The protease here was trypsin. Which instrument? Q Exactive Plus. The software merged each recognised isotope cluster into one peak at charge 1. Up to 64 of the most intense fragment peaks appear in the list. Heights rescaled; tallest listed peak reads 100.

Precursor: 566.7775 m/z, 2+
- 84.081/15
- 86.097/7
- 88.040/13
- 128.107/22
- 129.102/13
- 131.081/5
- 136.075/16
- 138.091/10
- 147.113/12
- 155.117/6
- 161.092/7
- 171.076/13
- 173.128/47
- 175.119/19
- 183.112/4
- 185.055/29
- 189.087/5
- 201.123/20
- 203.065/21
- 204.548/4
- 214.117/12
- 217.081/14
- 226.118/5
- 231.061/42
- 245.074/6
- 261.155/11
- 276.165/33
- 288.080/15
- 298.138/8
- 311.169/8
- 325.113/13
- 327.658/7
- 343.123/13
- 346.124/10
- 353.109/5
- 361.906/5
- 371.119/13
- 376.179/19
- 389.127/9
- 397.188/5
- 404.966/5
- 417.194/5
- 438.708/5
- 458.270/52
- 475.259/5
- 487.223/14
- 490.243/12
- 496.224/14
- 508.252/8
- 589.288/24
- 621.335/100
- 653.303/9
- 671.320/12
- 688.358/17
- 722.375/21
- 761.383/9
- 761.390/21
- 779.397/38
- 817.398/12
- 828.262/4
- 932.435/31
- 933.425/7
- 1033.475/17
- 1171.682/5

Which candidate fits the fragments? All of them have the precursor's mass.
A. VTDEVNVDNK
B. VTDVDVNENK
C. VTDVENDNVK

The answer is A, VTDEVNVDNK.

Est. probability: 99%
Annotated peaks:
84.081 K-NH3 immonium
88.040 D immonium
129.102 y1-H2O
147.113 y1
173.128 a2
183.112 b2-H2O
201.123 b2
261.155 y2
298.138 b3-H2O
346.124 int. TDE
376.179 y3
475.259 y4
589.288 y5
688.358 y6
817.398 y7
932.435 y8
1033.475 y9